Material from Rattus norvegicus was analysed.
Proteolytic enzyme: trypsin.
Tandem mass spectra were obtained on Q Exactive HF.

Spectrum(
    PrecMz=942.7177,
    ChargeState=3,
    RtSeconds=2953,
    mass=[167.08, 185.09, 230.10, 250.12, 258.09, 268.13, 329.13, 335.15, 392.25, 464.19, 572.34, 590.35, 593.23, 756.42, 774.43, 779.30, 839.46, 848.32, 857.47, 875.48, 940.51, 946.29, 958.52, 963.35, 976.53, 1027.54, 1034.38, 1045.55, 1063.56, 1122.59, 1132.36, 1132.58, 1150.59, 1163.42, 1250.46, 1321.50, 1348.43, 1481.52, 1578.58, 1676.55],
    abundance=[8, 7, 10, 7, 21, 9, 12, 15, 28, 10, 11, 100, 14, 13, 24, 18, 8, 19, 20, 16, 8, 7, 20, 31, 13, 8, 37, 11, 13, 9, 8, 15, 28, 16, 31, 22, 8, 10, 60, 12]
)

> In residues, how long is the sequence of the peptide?
Residues: 23.

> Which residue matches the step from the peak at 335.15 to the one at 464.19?
Peak-to-peak difference 129.04; matches glutamate (E), residue mass 129.04.

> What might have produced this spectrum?
[TMTpro]-SPTPSTTSSPC[Carbamidomethyl]ASEADS[Phospho]GEEEC[Carbamidomethyl]R
How sure: 0.99

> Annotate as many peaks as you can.
mz,ion
590.35,b3
1578.58,y14-H3PO4
1034.38,y9-H3PO4
963.35,y8-H3PO4
1250.46,y11-H3PO4
1150.59,b9
392.25,b1
774.43,b5
1321.50,y12-H3PO4
258.09,internal-PC[Carbamidomethyl]
857.47,b6-H2O
958.52,b7-H2O
848.32,y7-H3PO4
779.30,y6
875.48,b6
1163.42,y10-H3PO4
1132.58,b9-H2O
335.15,y2
593.23,y4
1063.56,b8
976.53,b7
756.42,b5-H2O
1676.55,y14
329.13,internal-PC[Carbamidomethyl]A
572.34,b3-H2O
1045.55,b8-H2O
230.10,internal-PC[Carbamidomethyl]-CO
1481.52,y13-H3PO4
464.19,y3
1122.59,a9
1132.36,y9
1348.43,y11
167.08,internal-PS-H2O
946.29,y7
185.09,internal-PS